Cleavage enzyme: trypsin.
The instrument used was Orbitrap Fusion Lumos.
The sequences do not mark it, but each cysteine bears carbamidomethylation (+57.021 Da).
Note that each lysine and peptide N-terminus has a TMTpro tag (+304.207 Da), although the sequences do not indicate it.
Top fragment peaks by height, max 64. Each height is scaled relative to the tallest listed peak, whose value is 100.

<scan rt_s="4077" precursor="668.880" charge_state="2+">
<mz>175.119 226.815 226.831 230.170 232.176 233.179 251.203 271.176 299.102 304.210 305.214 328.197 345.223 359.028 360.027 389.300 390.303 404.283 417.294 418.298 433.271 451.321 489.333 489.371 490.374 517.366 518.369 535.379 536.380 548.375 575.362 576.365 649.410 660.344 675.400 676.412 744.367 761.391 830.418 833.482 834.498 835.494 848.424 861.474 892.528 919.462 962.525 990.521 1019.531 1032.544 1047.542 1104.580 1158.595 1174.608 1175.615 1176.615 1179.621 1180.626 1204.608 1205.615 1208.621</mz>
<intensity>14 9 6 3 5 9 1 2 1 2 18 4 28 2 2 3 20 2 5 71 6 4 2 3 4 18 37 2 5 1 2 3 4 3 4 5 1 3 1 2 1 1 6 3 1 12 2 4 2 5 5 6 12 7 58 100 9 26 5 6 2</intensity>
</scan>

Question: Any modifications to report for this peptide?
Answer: Negative.

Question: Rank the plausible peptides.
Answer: LASTWEGIR (prob. 99%)

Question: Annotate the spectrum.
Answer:
  418.298 b1
  345.223 y3
  390.303 a1
  305.214 whole tag
  175.119 y1
  919.462 y8
  848.424 y7
  328.197 y3-NH3
  660.344 y5
  576.365 b3
  761.391 y6
  489.333 b2
  271.176 y2-NH3
  548.375 a3
  830.418 y7-H2O
  744.367 y6-NH3

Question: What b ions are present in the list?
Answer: b1, b2 and b3.

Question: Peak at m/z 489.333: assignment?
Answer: That peak, m/z 489.333, is b2: the first 2 residues (LA), charge 1+.

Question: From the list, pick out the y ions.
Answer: y1, y3, y5, y6, y7 and y8.

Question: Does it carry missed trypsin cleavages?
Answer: No site was missed.